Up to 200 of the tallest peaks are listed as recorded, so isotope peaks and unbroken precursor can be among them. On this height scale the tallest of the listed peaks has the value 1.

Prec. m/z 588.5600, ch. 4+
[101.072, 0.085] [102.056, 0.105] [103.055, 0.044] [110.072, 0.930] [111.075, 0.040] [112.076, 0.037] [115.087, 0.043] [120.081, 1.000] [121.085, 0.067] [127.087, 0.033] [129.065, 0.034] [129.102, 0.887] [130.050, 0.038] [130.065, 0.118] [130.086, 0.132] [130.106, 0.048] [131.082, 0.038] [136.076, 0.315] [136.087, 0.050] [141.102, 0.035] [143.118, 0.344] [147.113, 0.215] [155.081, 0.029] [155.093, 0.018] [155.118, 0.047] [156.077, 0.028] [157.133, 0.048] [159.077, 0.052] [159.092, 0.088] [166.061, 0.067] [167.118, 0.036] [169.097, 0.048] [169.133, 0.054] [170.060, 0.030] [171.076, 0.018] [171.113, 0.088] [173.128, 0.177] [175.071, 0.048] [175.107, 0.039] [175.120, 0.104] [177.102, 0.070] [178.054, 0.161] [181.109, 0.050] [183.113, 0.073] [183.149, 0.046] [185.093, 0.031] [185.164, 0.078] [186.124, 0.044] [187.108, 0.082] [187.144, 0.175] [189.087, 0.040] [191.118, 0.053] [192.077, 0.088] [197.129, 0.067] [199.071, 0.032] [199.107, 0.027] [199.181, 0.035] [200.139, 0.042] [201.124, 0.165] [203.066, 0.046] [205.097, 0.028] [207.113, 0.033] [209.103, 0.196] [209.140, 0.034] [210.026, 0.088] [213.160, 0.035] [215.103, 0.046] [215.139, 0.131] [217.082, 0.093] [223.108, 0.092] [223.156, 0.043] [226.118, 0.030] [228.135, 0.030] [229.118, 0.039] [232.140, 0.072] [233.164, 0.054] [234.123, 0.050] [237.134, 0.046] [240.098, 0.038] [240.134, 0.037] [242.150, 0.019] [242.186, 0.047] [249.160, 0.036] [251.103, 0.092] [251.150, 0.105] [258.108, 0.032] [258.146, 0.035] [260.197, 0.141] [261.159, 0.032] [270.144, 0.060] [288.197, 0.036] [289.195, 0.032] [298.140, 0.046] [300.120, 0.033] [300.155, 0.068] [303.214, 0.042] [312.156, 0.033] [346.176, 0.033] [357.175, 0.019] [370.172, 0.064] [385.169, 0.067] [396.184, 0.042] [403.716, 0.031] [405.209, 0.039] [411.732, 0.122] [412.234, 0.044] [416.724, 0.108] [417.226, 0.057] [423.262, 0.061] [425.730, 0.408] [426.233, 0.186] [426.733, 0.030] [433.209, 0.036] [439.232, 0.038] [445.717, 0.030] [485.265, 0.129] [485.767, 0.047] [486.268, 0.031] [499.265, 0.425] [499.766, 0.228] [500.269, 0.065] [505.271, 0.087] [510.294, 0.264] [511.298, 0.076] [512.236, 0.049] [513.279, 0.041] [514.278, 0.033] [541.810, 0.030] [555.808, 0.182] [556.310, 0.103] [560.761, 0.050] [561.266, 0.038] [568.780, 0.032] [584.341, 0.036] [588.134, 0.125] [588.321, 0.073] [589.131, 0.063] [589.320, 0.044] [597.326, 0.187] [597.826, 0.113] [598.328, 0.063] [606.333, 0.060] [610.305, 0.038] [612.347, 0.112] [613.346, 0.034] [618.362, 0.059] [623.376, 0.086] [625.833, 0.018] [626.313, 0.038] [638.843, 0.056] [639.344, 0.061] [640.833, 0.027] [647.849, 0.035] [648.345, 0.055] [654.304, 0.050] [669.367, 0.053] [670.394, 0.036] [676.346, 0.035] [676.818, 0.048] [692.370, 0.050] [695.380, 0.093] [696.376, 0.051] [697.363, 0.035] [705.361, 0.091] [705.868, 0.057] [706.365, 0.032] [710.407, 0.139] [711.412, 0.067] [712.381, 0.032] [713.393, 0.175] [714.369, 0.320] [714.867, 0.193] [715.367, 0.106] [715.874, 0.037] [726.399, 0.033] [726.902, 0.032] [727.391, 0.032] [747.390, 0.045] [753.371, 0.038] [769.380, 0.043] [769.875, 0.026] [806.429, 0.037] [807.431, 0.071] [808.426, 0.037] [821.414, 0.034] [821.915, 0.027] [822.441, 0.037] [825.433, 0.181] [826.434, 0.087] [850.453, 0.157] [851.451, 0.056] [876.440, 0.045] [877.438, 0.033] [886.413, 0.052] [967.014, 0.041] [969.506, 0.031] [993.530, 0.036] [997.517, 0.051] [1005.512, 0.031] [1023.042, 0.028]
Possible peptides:
#1 GRGELVTHFLTTDVDSLSYLK | 99%
Modified residues: none | Theoretical neutral mass: 2350.2169 Da | Error: -2.5 ppm | Organism: Homo sapiens | Order taken from the database: G1-L5, T12-D13
What each peak is: 147.113 -> y1 +K, 260.197 -> y2 +L, 423.262 -> y3 +Y, 510.294 -> y4 +S, 623.376 -> y5 +L, 710.407 -> y6 +S, 825.433 -> y7 +D, 513.279 -> b5, 612.347 -> b6 +V, 713.393 -> b7 +T, 850.453 -> b8 +H, 425.730 -> b8(2+), 997.517 -> b9 +F, 499.265 -> b9(2+), 555.808 -> b10(2+) +L, 606.333 -> b11(2+) +T, 714.369 -> b13(2+) +TD, 821.414 -> b15(2+) +VD, 129.102 -> y1-H2O, 130.086 -> y1-NH3, 242.186 -> y2-H2O, 807.431 -> y7-H2O, 695.380 -> b7-H2O, 416.724 -> b8-H2O(2+), 597.326 -> b11-H2O(2+), 647.849 -> b12-H2O(2+), 648.345 -> b12-NH3(2+), 705.361 -> b13-H2O(2+), 173.128 -> int(VT-CO), 175.071 -> int(DS-CO), 183.113 -> int(VT-H2O), 185.164 -> int(LV-CO), 187.108 -> int(DV-CO), 187.144 -> int(LT-CO), 189.087 -> int(TD-CO), 197.129 -> int(LT-H2O), 199.071 -> int(TD-H2O), 201.124 -> int(VT), 203.066 -> int(DS), 213.160 -> int(LV), 215.103 -> int(DV), 215.139 -> int(LT), 217.082 -> int(TD), 223.108 -> int(SY-CO), 233.164 -> int(FL-CO), 251.103 -> int(SY), 261.159 -> int(FL), 300.155 -> int(GEL), 102.056 -> E immonium, 110.072 -> H immonium, 120.081 -> F immonium, 136.076 -> Y immonium, 111.075 -> H immonium 13C, 121.085 -> F immonium 13C, 417.226 -> b8-H2O(2+) 13C, 426.233 -> b8(2+) 13C, 426.733 -> b8(2+) 13C2, 499.766 -> b9(2+) 13C, 500.269 -> b9(2+) 13C2, 511.298 -> y4 13C, 556.310 -> b10(2+) 13C, 597.826 -> b11-H2O(2+) 13C, 598.328 -> b11-H2O(2+) 13C2, 613.346 -> b6 13C, 705.868 -> b13-H2O(2+) 13C, 706.365 -> b13-H2O(2+) 13C2, 711.412 -> y6 13C, 714.867 -> b13(2+) 13C, 715.367 -> b13(2+) 13C2, 715.874 -> b13(2+) 13C3, 821.915 -> b15(2+) 13C, 826.434 -> y7 13C, 851.451 -> b8 13C

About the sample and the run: Sample from Homo sapiens. Recorded for this sample: material: peripheral blood mononuclear cells; treatment: inflammatory stimulation; extract: cytoplasmic protein fraction; method: Q Exactive, shotgun LC-MS/MS. Proteins were digested with trypsin. Fragmented using HCD.